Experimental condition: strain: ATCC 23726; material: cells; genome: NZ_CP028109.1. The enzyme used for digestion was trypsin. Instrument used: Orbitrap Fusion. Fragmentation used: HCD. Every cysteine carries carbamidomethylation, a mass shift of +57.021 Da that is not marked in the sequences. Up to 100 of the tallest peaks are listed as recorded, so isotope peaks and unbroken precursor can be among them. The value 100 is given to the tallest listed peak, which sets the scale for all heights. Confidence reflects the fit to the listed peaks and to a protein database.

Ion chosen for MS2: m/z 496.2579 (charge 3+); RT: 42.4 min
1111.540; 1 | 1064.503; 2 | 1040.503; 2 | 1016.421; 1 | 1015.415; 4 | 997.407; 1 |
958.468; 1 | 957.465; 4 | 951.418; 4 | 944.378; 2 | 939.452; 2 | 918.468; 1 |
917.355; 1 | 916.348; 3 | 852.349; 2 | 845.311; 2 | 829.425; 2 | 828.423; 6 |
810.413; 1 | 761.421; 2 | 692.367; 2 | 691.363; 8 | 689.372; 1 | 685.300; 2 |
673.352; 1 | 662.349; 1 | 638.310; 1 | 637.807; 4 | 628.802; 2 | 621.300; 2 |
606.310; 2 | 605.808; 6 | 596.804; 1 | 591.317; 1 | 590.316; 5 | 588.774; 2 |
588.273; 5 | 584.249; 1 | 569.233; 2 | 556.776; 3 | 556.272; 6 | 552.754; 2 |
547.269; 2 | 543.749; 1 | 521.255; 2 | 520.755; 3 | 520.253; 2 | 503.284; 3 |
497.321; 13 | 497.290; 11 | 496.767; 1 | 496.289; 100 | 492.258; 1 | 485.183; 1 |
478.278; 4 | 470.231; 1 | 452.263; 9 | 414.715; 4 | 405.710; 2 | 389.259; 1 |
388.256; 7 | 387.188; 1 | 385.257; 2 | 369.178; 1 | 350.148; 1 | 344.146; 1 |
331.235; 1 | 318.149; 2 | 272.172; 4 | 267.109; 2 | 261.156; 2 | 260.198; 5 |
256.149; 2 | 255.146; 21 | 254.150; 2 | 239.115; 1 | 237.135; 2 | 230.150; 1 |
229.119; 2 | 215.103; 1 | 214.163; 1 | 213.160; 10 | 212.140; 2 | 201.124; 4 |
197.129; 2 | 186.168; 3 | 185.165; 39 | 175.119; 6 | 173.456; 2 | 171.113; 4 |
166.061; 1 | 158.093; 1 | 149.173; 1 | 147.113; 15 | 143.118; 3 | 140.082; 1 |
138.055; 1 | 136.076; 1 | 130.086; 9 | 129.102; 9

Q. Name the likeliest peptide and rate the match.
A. VIVAM[Oxidation]EHTSN[Deamidated]GAIK
Estimated confidence: high, 99%

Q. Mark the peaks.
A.
129.102  y(1)-H2O
130.086  y(1)-NH3
143.118  int VA-CO
147.113  y(1)
171.113  int VA
185.165  a(2)
186.168  a(2) M+1
213.160  b(2)
214.163  b(2) M+1
239.115  int HT
260.198  y(2)
267.109  int EH
318.149  int VAM[Oxidation]
331.235  y(3)
388.256  y(4)
389.259  y(4) M+1
405.710  y(8)-H2O(2+)
414.715  y(8)(2+)
470.231  y(9)-H2O(2+)
485.183  int AM[Oxidation]EH
503.284  y(5)
520.755  y(10)-CH4SO(2+)
521.255  y(10)-CH4SO(2+) M+1
543.749  y(10)-H2O(2+)
552.754  y(10)(2+)
556.272  y(11)-CH4SO(2+)
556.776  y(11)-CH4SO(2+) M+1
588.273  y(11)(2+)
588.774  y(11)(2+) M+1
590.316  y(6)
591.317  y(6) M+1
605.808  y(12)-CH4SO(2+)
606.310  y(12)-CH4SO(2+) M+1
628.802  y(12)-H2O(2+)
637.807  y(12)(2+)
638.310  y(12)(2+) M+1
673.352  y(7)-H2O
691.363  y(7)
692.367  y(7) M+1
810.413  y(8)-H2O
828.423  y(8)
829.425  y(8) M+1
939.452  y(9)-H2O
957.465  y(9)
958.468  y(9) M+1
1040.503  y(10)-CH4SO
1111.540  y(11)-CH4SO

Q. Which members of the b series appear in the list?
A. b2.

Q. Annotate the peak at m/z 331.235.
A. The annotation at m/z 331.235 is y(3), which stands for the last 3 residues (AIK), charge 1+.

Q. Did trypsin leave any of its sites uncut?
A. Count: 0.